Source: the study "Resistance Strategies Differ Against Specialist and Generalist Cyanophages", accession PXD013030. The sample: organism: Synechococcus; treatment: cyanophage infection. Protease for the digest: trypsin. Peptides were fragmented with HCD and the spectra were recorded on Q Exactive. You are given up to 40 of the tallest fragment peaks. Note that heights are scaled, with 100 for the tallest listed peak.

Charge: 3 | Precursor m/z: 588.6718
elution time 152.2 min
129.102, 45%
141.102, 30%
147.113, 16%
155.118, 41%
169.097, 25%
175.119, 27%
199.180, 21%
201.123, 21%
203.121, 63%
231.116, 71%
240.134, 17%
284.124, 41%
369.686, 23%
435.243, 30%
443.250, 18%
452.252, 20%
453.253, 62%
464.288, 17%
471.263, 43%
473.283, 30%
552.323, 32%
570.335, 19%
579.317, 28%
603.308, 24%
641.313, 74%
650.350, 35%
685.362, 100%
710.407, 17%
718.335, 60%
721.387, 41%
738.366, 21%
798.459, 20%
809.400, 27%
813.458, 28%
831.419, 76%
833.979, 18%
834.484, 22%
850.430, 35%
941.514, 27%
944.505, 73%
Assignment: PADLTVLIQKPDAGGLR
P(correct): 0.99
PTMs: none | Elemental formula: C78H134N22O24 | Calculated monoisotopic mass: 1762.9941 Da | Precursor error: -0.3 ppm | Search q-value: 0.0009
Explained peaks: 175.12 [y(1)], 473.28 [y(5)], 685.36 [y(7)], 813.46 [y(8)], 941.51 [y(9)], 471.26 [y(9)^2+], 798.46 [y(15)^2+], 833.98 [y(16)^2+], 169.10 [b(2)], 284.12 [b(3)], 710.41 [b(7)], 579.32 [b(6)-18], 141.10 [a(2)], 834.48 [y(16)^2+ isotope]